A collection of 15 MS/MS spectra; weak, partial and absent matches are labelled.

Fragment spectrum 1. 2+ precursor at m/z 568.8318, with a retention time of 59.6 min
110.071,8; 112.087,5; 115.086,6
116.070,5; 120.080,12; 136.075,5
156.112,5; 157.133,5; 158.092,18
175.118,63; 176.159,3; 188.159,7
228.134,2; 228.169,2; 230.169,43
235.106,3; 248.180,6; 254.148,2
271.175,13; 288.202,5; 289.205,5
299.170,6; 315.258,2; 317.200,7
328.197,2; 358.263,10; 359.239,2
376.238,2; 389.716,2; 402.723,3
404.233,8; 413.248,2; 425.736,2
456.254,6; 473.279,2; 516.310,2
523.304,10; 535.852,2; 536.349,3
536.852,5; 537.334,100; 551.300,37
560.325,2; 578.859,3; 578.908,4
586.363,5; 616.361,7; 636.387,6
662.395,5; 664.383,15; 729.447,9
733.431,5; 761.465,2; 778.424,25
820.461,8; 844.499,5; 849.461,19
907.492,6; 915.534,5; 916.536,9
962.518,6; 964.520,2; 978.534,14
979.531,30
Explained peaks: {"175.118": "y1 +R", "288.202": "y2 +L", "359.239": "y3 +A", "473.279": "y4 +N", "586.363": "y5 +I", "733.431": "y6 +F", "820.461": "y7 +S", "317.200": "b1 +(+229.16)-S", "404.233": "b2 +S", "551.300": "b3 +F", "664.383": "b4 +I", "778.424": "b5 +N", "849.461": "b6 +A", "158.092": "y1-NH3", "271.175": "y2-NH3", "456.254": "y4-NH3", "289.205": "a1", "376.238": "a2", "523.304": "a3", "636.387": "a4", "228.134": "int IN", "235.106": "int SF", "299.170": "int INA", "112.087": "imm. R-NH3", "120.080": "imm. F", "230.169": "cleaved tag"}
Top candidate: (+229.16)-SSFINALR (confidence 0.99)
Share of listed intensity explained: 52%
Bond coverage: 7 of 7
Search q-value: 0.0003

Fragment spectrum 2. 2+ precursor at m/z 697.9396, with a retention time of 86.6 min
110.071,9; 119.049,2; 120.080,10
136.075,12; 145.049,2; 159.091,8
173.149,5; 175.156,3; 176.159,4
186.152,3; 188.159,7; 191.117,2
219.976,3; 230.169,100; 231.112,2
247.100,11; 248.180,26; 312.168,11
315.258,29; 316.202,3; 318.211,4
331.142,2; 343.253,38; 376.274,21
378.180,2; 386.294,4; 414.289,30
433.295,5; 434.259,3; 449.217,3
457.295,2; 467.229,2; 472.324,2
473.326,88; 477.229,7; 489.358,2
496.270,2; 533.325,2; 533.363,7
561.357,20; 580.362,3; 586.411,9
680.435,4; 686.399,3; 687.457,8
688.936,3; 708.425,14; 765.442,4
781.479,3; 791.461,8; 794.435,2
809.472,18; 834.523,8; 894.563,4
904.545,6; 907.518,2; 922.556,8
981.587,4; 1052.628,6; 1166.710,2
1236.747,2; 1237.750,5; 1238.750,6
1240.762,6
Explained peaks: {"376.274": "y1 +K(+229.16)", "473.326": "y2 +P", "586.411": "y3 +L", "687.457": "y4 +T", "834.523": "y5 +F", "981.587": "y6 +F", "1052.628": "y7 +A", "343.253": "b1 +(+229.16)-I", "414.289": "b2 +A", "561.357": "b3 +F", "708.425": "b4 +F", "809.472": "b5 +T", "922.556": "b6 +L", "791.461": "b5-H2O", "904.545": "b6-H2O", "315.258": "a1", "386.294": "a2", "533.363": "a3", "680.435": "a4", "781.479": "a5", "894.563": "a6", "688.936": "parent-H2O²⁺", "467.229": "int AFFT", "120.080": "imm. F", "230.169": "cleaved tag"}
Top candidate: (+229.16)-IAFFTLPK(+229.16) (confidence 0.99)
Share of listed intensity explained: 71%
Bond coverage: 7 of 7
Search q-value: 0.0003
From protein: Regulator of nonsense transcripts 1 (Upf1, Q9EPU0)

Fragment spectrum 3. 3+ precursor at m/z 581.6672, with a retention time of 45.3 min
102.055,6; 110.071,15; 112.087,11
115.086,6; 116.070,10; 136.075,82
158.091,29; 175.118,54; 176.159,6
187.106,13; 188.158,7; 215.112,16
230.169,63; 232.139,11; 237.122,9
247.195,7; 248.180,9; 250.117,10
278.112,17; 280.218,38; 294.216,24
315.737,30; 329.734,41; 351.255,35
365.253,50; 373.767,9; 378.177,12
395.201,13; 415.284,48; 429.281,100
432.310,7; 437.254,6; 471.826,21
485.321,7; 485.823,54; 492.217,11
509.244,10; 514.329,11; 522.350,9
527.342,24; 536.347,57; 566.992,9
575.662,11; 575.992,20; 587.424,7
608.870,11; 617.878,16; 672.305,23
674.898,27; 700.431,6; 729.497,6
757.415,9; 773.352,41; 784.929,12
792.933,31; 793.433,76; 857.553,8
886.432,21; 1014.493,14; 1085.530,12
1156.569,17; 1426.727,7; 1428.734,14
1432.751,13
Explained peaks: {"175.118": "y1 +R", "232.139": "y2 +G", "395.201": "y3 +Y", "509.244": "y4 +N", "672.305": "y5 +Y", "773.352": "y6 +T", "886.432": "y7 +L", "1014.493": "y8 +Q", "1085.530": "y9 +A", "1156.569": "y10 +A", "587.424": "b1 +(+229.16)-K(+229.16)", "294.216": "b1²⁺", "329.734": "b2²⁺ +A", "729.497": "b3 +A", "365.253": "b3²⁺", "857.553": "b4 +Q", "429.281": "b4²⁺", "485.823": "b5²⁺ +L", "536.347": "b6²⁺ +T", "617.878": "b7²⁺ +Y", "674.898": "b8²⁺ +N", "158.091": "y1-NH3", "215.112": "y2-NH3", "378.177": "y3-NH3", "492.217": "y4-NH3", "527.342": "b6-H2O²⁺", "608.870": "b7-H2O²⁺", "575.662": "parent-H2O³⁺", "575.992": "parent-NH3³⁺", "250.117": "int YN-CO", "278.112": "int YN", "112.087": "imm. R-NH3", "136.075": "imm. Y", "230.169": "cleaved tag"}
Top candidate: (+229.16)-K(+229.16)AAQLTYNYGR (confidence 0.99)
Share of listed intensity explained: 66%
Bond coverage: 10 of 10
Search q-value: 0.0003
From protein: Transcriptional repressor NF-X1 (Nfx1, B1AY10)

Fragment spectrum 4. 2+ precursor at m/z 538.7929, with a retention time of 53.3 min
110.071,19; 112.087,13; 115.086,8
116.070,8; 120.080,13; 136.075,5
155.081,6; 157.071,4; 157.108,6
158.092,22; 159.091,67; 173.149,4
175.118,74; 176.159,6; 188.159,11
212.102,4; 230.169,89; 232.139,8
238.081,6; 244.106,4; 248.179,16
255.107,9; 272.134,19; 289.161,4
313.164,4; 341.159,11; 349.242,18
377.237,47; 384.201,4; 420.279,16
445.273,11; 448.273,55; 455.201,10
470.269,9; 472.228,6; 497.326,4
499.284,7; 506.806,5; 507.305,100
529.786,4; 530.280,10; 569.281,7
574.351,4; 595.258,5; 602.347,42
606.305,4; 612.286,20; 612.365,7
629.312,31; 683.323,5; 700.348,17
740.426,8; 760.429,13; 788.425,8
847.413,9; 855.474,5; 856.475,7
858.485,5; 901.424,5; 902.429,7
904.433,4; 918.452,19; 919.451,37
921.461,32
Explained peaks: {"175.118": "y1 +R", "289.161": "y2 +N", "629.312": "y5 +PGW", "700.348": "y6 +A", "377.237": "b1 +(+229.16)-F", "448.273": "b2 +A", "602.347": "b4 +PG", "788.425": "b5 +W", "157.108": "y1-H2O", "158.092": "y1-NH3", "272.134": "y2-NH3", "612.286": "y5-NH3", "683.323": "y6-NH3", "349.242": "a1", "420.279": "a2", "574.351": "a4", "760.429": "a5", "529.786": "parent-H2O²⁺", "530.280": "parent-NH3²⁺", "155.081": "int PG", "244.106": "int GW", "341.159": "int PGW", "455.201": "int PGWN", "112.087": "imm. R-NH3", "120.080": "imm. F", "159.091": "imm. W", "230.169": "cleaved tag"}
Top candidate: (+229.16)-FAPGWNR (confidence 0.99)
Share of listed intensity explained: 60%
Bond coverage: 5 of 6
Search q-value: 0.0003
From protein: RNA binding motif protein 6 (Rbm6, S4R1W5)

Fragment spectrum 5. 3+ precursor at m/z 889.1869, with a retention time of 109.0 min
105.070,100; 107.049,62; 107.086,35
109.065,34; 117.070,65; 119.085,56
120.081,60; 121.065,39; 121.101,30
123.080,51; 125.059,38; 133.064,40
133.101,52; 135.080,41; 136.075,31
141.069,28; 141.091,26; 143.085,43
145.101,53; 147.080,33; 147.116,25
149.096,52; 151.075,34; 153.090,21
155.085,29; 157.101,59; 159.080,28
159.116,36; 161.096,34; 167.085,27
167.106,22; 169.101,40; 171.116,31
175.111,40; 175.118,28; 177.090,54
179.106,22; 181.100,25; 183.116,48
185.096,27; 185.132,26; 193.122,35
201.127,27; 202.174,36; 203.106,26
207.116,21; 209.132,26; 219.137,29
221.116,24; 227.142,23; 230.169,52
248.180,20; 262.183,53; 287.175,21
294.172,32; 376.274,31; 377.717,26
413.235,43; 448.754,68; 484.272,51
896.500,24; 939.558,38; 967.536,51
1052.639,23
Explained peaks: {"175.118": "y1 +R", "896.500": "b7", "967.536": "b8 +A", "939.558": "y9-CH4SO", "230.169": "cleaved tag"}
Top candidate: (+229.16)-LEQGPAAAIGLSLVIGIVM(+15.99)AEVLR (confidence 0.60) / anything else (confidence 0.40)

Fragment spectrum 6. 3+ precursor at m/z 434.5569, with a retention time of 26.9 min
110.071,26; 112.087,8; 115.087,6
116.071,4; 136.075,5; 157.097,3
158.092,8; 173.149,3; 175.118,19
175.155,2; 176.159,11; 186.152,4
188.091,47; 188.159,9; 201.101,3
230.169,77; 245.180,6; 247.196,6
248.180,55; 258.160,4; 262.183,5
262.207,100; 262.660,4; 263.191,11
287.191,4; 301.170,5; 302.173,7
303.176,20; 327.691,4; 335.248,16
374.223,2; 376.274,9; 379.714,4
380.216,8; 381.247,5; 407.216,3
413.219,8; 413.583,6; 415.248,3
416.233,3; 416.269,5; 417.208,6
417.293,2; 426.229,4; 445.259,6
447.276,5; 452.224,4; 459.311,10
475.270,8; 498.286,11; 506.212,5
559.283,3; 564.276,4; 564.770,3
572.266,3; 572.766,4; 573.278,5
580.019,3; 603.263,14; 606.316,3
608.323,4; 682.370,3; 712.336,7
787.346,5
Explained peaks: {"175.118": "y1 +R", "506.212": "y4 +C(+57.02)NG", "603.263": "y5 +P", "787.346": "y7 +PS", "258.160": "b2²⁺ +(+229.16)-ER", "564.276": "b8²⁺", "158.092": "y1-NH3", "498.286": "b2-NH3", "682.370": "b4-NH3", "112.087": "imm. R-NH3", "230.169": "cleaved tag"}
Top candidate: (+229.16)-ERPSPC(+57.02)NGR (confidence 0.90)
Share of listed intensity explained: 24%
Bond coverage: 4 of 8
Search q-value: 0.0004
From protein: DDB1- and CUL4-associated factor 1 (Dcaf1, Q80TR8)

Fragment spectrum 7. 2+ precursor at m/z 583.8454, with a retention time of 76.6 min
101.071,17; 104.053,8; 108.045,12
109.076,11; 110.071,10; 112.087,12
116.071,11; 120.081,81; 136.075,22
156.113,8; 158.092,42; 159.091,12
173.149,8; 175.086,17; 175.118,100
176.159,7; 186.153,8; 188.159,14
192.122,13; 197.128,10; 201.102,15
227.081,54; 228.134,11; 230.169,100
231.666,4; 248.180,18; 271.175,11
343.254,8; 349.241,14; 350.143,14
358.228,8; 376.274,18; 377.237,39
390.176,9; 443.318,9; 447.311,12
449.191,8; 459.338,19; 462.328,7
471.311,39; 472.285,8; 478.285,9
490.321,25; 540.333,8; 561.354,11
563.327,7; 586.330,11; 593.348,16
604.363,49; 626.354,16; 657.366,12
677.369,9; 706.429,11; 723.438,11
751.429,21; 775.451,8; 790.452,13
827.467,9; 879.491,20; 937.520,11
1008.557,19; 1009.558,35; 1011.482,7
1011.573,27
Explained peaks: {"175.118": "y1 +R", "563.327": "y4 +FQL", "677.369": "y5 +N", "790.452": "y6 +I", "377.237": "b1 +(+229.16)-F", "490.321": "b2 +I", "604.363": "b3 +N", "751.429": "b4 +F", "879.491": "b5 +Q", "158.092": "y1-NH3", "271.175": "y2-NH3", "349.241": "a1", "462.328": "a2", "723.438": "a4", "390.176": "int NFQ", "101.071": "imm. Q", "112.087": "imm. R-NH3", "120.081": "imm. F", "230.169": "cleaved tag"}
Top candidate: (+229.16)-FINFQLR (confidence 0.99)
Share of listed intensity explained: 48%
Bond coverage: 6 of 6
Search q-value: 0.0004
From protein: Translocating chain-associated membrane protein 1 (Tram1, Q91V04)

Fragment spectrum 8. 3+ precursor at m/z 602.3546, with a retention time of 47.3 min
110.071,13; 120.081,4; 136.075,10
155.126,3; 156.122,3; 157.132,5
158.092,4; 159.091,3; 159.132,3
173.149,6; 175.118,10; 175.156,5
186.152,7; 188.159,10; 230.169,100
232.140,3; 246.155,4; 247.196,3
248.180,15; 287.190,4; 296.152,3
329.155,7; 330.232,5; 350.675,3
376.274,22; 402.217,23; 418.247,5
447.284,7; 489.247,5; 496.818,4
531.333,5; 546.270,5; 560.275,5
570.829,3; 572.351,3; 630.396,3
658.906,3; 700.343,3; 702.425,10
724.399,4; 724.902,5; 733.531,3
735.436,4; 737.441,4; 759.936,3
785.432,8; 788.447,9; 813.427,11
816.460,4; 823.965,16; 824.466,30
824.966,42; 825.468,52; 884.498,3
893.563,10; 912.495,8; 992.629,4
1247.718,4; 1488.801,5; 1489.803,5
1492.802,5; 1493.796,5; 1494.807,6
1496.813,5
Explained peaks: {"376.274": "y1 +K(+229.16)", "733.531": "y2 +K(+229.16)", "893.563": "y3 +C(+57.02)", "447.284": "y3²⁺", "992.629": "y4 +V", "496.818": "y4²⁺", "630.396": "y7²⁺ +GPL", "658.906": "y8²⁺ +G", "702.425": "y9²⁺ +S", "759.936": "y10²⁺ +D", "287.190": "b1 +(+229.16)-G", "402.217": "b2 +D", "489.247": "b3 +S", "546.270": "b4 +G", "700.343": "b6 +GP", "813.427": "b7 +L", "912.495": "b8 +V", "785.432": "a7", "884.498": "a8", "230.169": "cleaved tag"}
Top candidate: (+229.16)-GDSGGPLVC(+57.02)K(+229.16)K(+229.16) (confidence 0.99)
Share of listed intensity explained: 40%
Bond coverage: 9 of 10
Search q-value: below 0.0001

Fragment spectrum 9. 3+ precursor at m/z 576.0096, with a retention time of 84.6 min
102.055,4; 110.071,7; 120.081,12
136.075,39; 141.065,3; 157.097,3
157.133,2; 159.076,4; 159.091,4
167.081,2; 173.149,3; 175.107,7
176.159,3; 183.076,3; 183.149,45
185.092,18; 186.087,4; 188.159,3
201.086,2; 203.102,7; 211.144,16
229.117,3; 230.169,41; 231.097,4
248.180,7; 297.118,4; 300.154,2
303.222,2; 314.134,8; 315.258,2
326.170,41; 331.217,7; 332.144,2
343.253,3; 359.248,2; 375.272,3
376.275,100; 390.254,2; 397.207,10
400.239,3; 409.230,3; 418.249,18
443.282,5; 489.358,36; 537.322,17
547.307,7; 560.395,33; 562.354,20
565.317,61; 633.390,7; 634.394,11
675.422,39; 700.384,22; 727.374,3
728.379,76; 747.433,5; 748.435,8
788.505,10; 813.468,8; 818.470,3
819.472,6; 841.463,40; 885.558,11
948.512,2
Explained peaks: {"376.275": "y1 +K(+229.16)", "489.358": "y2 +I", "560.395": "y3 +A", "675.422": "y4 +D", "788.505": "y5 +L", "885.558": "y6 +P", "443.282": "y6²⁺", "331.217": "b1 +(+229.16)-T", "418.249": "b2 +S", "565.317": "b3 +F", "728.379": "b4 +Y", "841.463": "b5 +L", "359.248": "y1-NH3", "400.239": "b2-H2O", "547.307": "b3-H2O", "303.222": "a1", "390.254": "a2", "537.322": "a3", "700.384": "a4", "813.468": "a5", "183.149": "int LP-CO", "211.144": "int LP", "229.117": "int LD", "300.154": "int LDA", "326.170": "int PLD", "397.207": "int PLDA", "120.081": "imm. F", "136.075": "imm. Y", "230.169": "cleaved tag"}
Top candidate: (+229.16)-TSFYLPLDAIK(+229.16) (confidence 0.99)
Share of listed intensity explained: 80%
Bond coverage: 10 of 10
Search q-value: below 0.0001
From protein: Ras association domain-containing protein 5 (Rassf5, Q5EBH1)

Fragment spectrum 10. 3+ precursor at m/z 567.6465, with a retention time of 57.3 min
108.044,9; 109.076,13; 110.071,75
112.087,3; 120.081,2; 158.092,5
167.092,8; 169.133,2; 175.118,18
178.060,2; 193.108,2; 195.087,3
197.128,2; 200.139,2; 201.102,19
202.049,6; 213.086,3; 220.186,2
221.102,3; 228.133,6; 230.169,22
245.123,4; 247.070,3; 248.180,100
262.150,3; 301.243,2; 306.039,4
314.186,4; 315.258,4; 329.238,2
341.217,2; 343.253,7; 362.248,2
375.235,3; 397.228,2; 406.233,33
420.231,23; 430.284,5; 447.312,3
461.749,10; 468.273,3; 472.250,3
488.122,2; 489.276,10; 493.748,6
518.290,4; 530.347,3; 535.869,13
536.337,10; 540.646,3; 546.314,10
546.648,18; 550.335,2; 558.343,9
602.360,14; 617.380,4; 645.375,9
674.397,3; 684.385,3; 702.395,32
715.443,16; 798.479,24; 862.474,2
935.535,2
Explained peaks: {"175.118": "y1 +R", "262.150": "y2 +S", "375.235": "y3 +L", "489.276": "y4 +N", "602.360": "y5 +L", "715.443": "y6 +L", "862.474": "y7 +M(+15.99)", "343.253": "b1 +(+229.16)-L", "430.284": "b2 +S", "558.343": "b3 +Q", "645.375": "b4 +S", "702.395": "b5 +G", "420.231": "b6²⁺ +H", "493.748": "b7²⁺ +M(+15.99)", "158.092": "y1-NH3", "245.123": "y2-NH3", "472.250": "y4-NH3", "798.479": "y7-CH4SO", "935.535": "y8-CH4SO", "684.385": "b5-H2O", "315.258": "a1", "530.347": "a3", "617.380": "a4", "674.397": "a5", "546.314": "parent-CH4SO³⁺", "167.092": "int GH-CO", "195.087": "int GH", "200.139": "int LN-CO", "228.133": "int LN", "341.217": "int LLN", "110.071": "imm. H", "112.087": "imm. R-NH3", "230.169": "cleaved tag", "546.648": "parent-CH4SO³⁺ isotope"}
Top candidate: (+229.16)-LSQSGHM(+15.99)LLNLSR (confidence 0.99)
Share of listed intensity explained: 57%
Bond coverage: 12 of 12
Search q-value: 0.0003
From protein: E3 SUMO-protein ligase RanBP2 (Ranbp2, Q9ERU9)

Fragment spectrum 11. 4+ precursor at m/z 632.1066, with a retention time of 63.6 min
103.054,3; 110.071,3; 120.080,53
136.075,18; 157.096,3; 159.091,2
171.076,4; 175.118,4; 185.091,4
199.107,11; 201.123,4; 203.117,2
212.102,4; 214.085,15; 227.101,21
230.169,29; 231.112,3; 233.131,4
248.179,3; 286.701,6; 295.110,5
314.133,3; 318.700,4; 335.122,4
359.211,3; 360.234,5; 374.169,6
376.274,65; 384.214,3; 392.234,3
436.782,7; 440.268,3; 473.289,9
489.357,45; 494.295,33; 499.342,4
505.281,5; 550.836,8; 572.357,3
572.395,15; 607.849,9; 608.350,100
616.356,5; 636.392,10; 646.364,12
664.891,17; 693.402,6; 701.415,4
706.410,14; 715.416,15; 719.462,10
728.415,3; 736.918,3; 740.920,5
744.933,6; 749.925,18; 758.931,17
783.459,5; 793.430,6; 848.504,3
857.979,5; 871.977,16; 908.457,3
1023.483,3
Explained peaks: {"376.274": "y1 +K(+229.16)", "489.357": "y2 +I", "636.392": "y3 +M(+15.99)", "318.700": "y3²⁺", "783.459": "y4 +F", "392.234": "y4²⁺", "505.281": "y6²⁺ +PE", "359.211": "b1 +(+229.16)-E", "436.782": "b4²⁺ +GVK(+229.16)", "494.295": "b5²⁺ +D", "550.836": "b6²⁺ +I", "608.350": "b7²⁺ +D", "664.891": "b8²⁺ +I", "715.416": "b9²⁺ +T", "758.931": "b10²⁺ +S", "871.977": "b12²⁺ +PE", "572.395": "y3-CH4SO", "286.701": "y3-CH4SO²⁺", "719.462": "y4-CH4SO", "360.234": "y4-CH4SO²⁺", "848.504": "y5-CH4SO", "706.410": "b9-H2O²⁺", "749.925": "b10-H2O²⁺", "157.096": "int GV", "185.091": "int SP", "199.107": "int PE-CO", "227.101": "int PE", "295.110": "int FM(+15.99)", "314.133": "int SPE", "374.169": "int PEF", "473.289": "int K(+229.16)D", "572.357": "int VK(+229.16)D", "120.080": "imm. F", "230.169": "cleaved tag"}
Top candidate: (+229.16)-EGVK(+229.16)DIDITSPEFM(+15.99)IK(+229.16) (confidence 0.99)
Share of listed intensity explained: 79%
Bond coverage: 12 of 15
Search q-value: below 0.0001
From protein: AHNAK nucleoprotein (Ahnak, E9Q616)

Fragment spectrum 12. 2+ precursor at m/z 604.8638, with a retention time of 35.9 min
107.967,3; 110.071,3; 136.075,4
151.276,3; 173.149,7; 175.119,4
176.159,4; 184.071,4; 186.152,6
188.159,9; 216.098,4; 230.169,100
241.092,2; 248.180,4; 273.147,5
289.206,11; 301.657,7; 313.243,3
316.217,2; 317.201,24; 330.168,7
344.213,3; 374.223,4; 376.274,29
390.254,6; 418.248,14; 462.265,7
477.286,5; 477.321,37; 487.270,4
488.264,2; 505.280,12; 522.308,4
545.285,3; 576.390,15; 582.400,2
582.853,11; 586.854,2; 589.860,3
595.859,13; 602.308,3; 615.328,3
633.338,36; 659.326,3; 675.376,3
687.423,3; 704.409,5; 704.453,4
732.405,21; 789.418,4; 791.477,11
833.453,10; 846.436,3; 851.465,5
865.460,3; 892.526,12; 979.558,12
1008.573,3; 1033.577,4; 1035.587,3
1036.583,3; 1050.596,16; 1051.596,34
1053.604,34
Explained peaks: {"376.274": "y1 +K(+229.16)", "477.321": "y2 +T", "576.390": "y3 +V", "704.453": "y4 +Q", "791.477": "y5 +S", "892.526": "y6 +T", "317.201": "b1 +(+229.16)-S", "418.248": "b2 +T", "505.280": "b3 +S", "633.338": "b4 +Q", "732.405": "b5 +V", "833.453": "b6 +T", "687.423": "y4-NH3", "344.213": "y4-NH3²⁺", "487.270": "b3-H2O", "615.328": "b4-H2O", "289.206": "a1", "390.254": "a2", "477.286": "a3", "704.409": "a5", "595.859": "parent-H2O²⁺", "216.098": "int SQ", "230.169": "cleaved tag"}
Top candidate: (+229.16)-STSQVTK(+229.16) (confidence 0.99)
Share of listed intensity explained: 60%
Bond coverage: 6 of 6
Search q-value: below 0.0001
From protein: Targeting protein for Xklp2 (Tpx2, A2APB8)

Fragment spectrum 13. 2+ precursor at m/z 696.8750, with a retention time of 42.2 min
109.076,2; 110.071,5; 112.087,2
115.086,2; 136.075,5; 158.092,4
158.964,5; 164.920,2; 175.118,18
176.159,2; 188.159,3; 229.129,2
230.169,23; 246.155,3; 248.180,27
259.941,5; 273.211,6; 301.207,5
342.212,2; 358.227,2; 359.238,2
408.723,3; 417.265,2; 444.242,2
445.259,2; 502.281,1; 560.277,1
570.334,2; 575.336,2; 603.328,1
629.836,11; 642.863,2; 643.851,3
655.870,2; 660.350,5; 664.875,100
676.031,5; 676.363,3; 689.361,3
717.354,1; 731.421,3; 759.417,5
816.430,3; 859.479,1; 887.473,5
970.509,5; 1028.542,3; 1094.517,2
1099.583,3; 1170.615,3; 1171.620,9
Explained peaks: {"175.118": "y1 +R", "246.155": "y2 +A", "359.238": "y3 +L", "301.207": "b1 +(+229.16)-A", "358.227": "b2 +G", "445.259": "b3 +S", "502.281": "b4 +G", "603.328": "b5 +T", "660.350": "b6 +G", "759.417": "b7 +V", "887.473": "b9 +GA", "158.092": "y1-NH3", "229.129": "y2-NH3", "342.212": "y3-NH3", "570.334": "y6-CH4SO", "1028.542": "y12-CH4SO", "970.509": "b10-CH4SO", "273.211": "a1", "417.265": "a3", "575.336": "a5", "731.421": "a7", "859.479": "a9", "664.875": "parent-CH4SO²⁺", "112.087": "imm. R-NH3", "230.169": "cleaved tag"}
Top candidate: (+229.16)-AGSGTGVGAM(+15.99)LAR (confidence 0.99)
Share of listed intensity explained: 64%
Bond coverage: 11 of 12
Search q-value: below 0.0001
From protein: CXXC-type zinc finger protein 1 (Cxxc1, Q9CWW7)

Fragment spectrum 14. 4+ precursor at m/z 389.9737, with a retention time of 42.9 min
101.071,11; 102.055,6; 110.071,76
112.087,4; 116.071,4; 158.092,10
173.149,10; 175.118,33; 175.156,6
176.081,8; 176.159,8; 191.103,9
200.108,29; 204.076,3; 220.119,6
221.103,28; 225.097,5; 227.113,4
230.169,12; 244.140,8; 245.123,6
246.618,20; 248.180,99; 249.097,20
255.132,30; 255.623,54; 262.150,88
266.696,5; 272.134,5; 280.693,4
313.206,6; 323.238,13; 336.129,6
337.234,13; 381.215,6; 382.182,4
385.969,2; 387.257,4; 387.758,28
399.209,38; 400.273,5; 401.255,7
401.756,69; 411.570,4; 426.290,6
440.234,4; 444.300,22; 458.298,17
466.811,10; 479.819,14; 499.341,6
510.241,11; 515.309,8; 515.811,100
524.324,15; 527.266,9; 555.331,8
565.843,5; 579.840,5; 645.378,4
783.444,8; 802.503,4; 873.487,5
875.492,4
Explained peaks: {"175.118": "y1 +R", "262.150": "y2 +S", "399.209": "y3 +H", "200.108": "y3²⁺", "527.266": "y4 +Q", "158.092": "y1-NH3", "244.140": "y2-H2O", "245.123": "y2-NH3", "382.182": "y3-NH3", "191.103": "y3-H2O²⁺", "510.241": "y4-NH3", "255.132": "y4-H2O²⁺", "255.623": "y4-NH3²⁺", "101.071": "imm. Q", "110.071": "imm. H", "112.087": "imm. R-NH3", "230.169": "cleaved tag"}
Top candidate: (+229.16)-SPYQLVLQHSR (confidence 0.90)
Share of listed intensity explained: 40%
Bond coverage: 4 of 10
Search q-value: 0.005
From protein: Transforming growth factor-beta-induced protein ig-h3 (Tgfbi, P82198)

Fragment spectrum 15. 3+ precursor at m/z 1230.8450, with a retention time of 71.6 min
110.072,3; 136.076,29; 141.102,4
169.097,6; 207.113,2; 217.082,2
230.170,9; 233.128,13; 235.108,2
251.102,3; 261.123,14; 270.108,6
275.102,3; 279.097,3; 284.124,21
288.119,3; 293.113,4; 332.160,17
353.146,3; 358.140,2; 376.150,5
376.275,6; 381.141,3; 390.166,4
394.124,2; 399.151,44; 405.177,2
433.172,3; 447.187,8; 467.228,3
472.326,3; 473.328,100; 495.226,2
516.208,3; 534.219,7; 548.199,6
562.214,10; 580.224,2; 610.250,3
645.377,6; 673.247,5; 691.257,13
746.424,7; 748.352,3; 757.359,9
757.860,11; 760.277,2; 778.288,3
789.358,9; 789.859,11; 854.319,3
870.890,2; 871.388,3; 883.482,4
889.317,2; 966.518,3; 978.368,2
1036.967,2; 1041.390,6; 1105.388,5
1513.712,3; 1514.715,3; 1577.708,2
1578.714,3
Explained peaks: {"376.275": "y1 +K(+229.16)", "473.328": "y2 +P", "645.377": "y4 +GD", "746.424": "y5 +T", "883.482": "y6 +H", "1577.708": "y12", "789.358": "y12²⁺", "870.890": "y13²⁺ +Y", "293.113": "b2 +(+42.01)-SY", "390.166": "b3 +P", "691.257": "b6 +ADD", "854.319": "b7 +Y", "966.518": "y7-CH4SO", "1513.712": "y12-CH4SO", "757.359": "y12-CH4SO²⁺", "275.102": "b2-H2O", "673.247": "b6-H2O", "141.102": "int PA-CO", "169.097": "int PA", "207.113": "int AY-CO", "217.082": "int ES", "233.128": "int YP-CO", "235.108": "int AY", "251.102": "int DY-CO", "261.123": "int YP", "270.108": "int PGD", "279.097": "int DY", "284.124": "int PAD", "288.119": "int SEA", "332.160": "int YPA", "376.150": "int YDP", "394.124": "int DDY", "399.151": "int PADD", "433.172": "int YPGD", "447.187": "int YPAD", "495.226": "int PYAY", "548.199": "int PGDYD", "562.214": "int PADDY", "110.072": "imm. H", "136.076": "imm. Y", "230.170": "cleaved tag", "757.860": "y12-CH4SO²⁺ isotope", "789.859": "y12²⁺ isotope", "871.388": "y13²⁺ isotope", "1514.715": "y12-CH4SO isotope", "1578.714": "y12 isotope"}
Top candidate: (+42.01)-SYPADDYESEAAYDPYAYPGDYDM(+15.99)HTGDPK(+229.16) (confidence 0.90)
Share of listed intensity explained: 88%
Bond coverage: 11 of 29
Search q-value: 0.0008
From protein: Eukaryotic translation initiation factor 3 subunit L (Eif3l, Q8QZY1)

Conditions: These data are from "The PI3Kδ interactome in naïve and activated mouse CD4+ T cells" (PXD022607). The sample material stems from Mus musculus. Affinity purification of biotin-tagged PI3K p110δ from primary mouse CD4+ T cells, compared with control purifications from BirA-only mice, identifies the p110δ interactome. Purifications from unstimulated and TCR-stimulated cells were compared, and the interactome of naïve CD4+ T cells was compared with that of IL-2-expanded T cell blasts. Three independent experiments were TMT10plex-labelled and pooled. The sample: material: CD4+ T cell blasts; extract: streptavidin affinity purification; mixed: p110δ-AviTag vs control pull-down, unstimulated vs TCR-stimulated. Protease: trypsin. Instrument and fragmentation method: Q Exactive Plus, HCD.